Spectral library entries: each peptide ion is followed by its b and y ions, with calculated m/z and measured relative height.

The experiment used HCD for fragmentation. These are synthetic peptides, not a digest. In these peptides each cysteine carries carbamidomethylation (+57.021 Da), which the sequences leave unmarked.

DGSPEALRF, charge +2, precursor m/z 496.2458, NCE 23
166.086 1 y1
173.056 6 b2
260.088 13 b3
318.179 1 y5²⁺
322.187 3 y2
357.140 1 b4
366.706 100 y6²⁺
410.222 8 y7²⁺
413.706 1 b8²⁺
435.271 3 y3
438.732 1 y8²⁺
486.183 1 b5
506.309 7 y4
557.220 1 b6
635.351 5 y5
670.304 1 b7
732.404 32 y6
819.436 1 y7
826.405 1 b8
876.457 1 y8

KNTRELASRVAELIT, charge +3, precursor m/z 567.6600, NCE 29
120.066 18 y1
233.150 3 y2
407.233 1 b7²⁺
578.333 1 b10²⁺
613.852 1 b11²⁺
678.373 43 b12²⁺
734.915 100 b13²⁺
786.939 3 y14²⁺
791.457 42 b14²⁺
801.483 1 y7

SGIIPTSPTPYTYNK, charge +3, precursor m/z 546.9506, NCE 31
145.061 16 b2
147.113 43 y1
258.145 100 b3
261.156 14 y2
371.229 8 b4
393.195 23 y6²⁺
424.219 8 y3
443.719 2 y7²⁺
492.245 3 y8²⁺
525.267 19 y4
535.761 1 y9²⁺
634.812 6 y11²⁺
688.330 11 y5
785.383 44 y6
886.430 6 y7
983.483 3 y8
1070.515 4 y9
1171.563 2 y10
1268.616 2 y11

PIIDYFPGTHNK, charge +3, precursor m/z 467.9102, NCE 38
147.113 12 y1
211.144 73 b2
261.156 24 y2
324.228 16 b3
327.172 34 y6²⁺
398.215 29 y3
400.706 3 y7²⁺
439.255 100 b4
482.238 2 y8²⁺
499.262 11 y4
556.284 41 y5
602.318 17 b5
653.337 89 y6
800.405 5 y7
963.468 2 y8
1078.495 2 y9

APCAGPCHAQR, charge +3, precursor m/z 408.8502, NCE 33
175.119 35 y1
256.140 18 y4²⁺
303.178 25 y2
329.128 18 b3
374.215 64 y3
384.682 66 y6²⁺
413.193 100 y7²⁺
448.711 82 y8²⁺
511.274 64 y4
528.727 94 y9²⁺
671.304 34 y5
768.357 34 y6
825.378 76 y7
896.416 23 y8

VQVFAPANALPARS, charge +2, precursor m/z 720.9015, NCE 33
228.134 100 b2
262.151 1 y2
327.203 30 b3
333.188 1 y3
430.241 23 y4
448.751 8 y9²⁺
474.271 3 b4
484.270 3 y10²⁺
543.325 5 y5
545.308 3 b5
614.362 3 y6
671.367 1 y13²⁺
728.405 4 y7
799.442 3 y8
827.441 1 b8
896.495 73 y9
898.478 1 b9
967.532 22 y10
1108.615 1 b11
1114.600 31 y11
1213.669 23 y12

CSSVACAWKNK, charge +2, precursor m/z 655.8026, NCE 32
147.113 29 y1
248.070 72 b2
261.156 57 y2
335.102 56 b3
389.251 44 y3
403.703 3 y6²⁺
434.170 9 b4
439.221 6 y7²⁺
488.755 5 y8²⁺
505.208 9 b5
532.271 15 y9²⁺
575.330 35 y4
575.787 14 y10²⁺
665.238 3 b6
736.275 4 b7
806.398 52 y6
877.435 100 y7
922.355 3 b8
976.503 28 y8
1050.450 1 b9
1063.535 48 y9
1150.567 12 y10
1164.492 4 b10